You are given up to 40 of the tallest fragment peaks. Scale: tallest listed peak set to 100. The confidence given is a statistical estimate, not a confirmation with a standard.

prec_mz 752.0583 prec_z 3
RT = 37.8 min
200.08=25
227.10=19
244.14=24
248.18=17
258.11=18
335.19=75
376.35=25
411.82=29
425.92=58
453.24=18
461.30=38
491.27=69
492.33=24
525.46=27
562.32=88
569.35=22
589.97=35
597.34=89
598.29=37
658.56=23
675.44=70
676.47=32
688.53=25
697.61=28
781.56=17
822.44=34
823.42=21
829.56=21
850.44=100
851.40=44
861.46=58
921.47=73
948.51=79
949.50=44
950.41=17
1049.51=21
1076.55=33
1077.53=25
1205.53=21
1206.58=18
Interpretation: SRPGAGAPGVAQEQSWLAGVSTK (90%)
Chemical formula: C97H156N30O32 | Calculated monoisotopic mass: 2253.1502 Da | Cleavages seen: 9 of 22 | Neutral mass: 2253.153 Da | Stretches of unproven order: S1-R2, P3-V10, Q12-E13, W16-L17, G19-V20, S21-K23
Fragment assignments: 850.44 -> b10, 562.32 -> y6, 948.51 -> y9, 335.19 -> y3, 921.47 -> b11, 491.27 -> y5, 861.46 -> y8, 1076.55 -> y10, 244.14 -> b2

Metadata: The sample: run type: standard. Peptides were fragmented with HCD. Material: synthetic peptides.